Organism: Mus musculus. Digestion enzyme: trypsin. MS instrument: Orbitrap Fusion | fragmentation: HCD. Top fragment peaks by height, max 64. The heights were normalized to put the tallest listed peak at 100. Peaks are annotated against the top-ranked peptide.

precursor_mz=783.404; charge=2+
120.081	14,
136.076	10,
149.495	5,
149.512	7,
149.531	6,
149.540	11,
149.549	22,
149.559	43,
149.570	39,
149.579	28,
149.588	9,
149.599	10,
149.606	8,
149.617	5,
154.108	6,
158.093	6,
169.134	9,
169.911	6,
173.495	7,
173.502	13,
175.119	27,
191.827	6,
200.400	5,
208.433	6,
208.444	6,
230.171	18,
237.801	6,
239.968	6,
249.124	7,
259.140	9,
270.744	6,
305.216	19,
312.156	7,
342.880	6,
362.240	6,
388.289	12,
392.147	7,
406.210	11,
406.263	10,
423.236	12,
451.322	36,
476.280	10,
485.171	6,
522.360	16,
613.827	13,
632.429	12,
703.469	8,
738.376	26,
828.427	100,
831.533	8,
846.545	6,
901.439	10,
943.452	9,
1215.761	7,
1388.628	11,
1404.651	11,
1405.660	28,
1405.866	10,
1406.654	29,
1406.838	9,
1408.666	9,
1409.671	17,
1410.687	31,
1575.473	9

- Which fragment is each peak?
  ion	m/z
y1 +R	175.12
y3 +FT	423.24
y6 +YIE	828.43
y7 +N(deam)	943.45
b1 +(tmtpro)-G	362.24
b2 +N	476.28
b4 +FN(deam)	738.38
b5 +Y	901.44
y1-NH3	158.09
y2-NH3	259.14
y3-NH3	406.21
imm. F	120.08
imm. Y	136.08
intact tag	305.22

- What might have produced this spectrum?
  (tmtpro)-GNFN(deam)YIEFTR, 99%

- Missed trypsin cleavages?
  No.

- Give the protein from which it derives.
  Myosin regulatory light chain 12B (Myl12b, Q3THE2), residues 152 to 161; the same sequence is also encoded elsewhere (other genes: 3).

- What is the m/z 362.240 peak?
  At m/z 362.240 the ion is b1, which denotes the first residue (G), charge 1+.

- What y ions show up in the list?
  y1, y3, y6 and y7.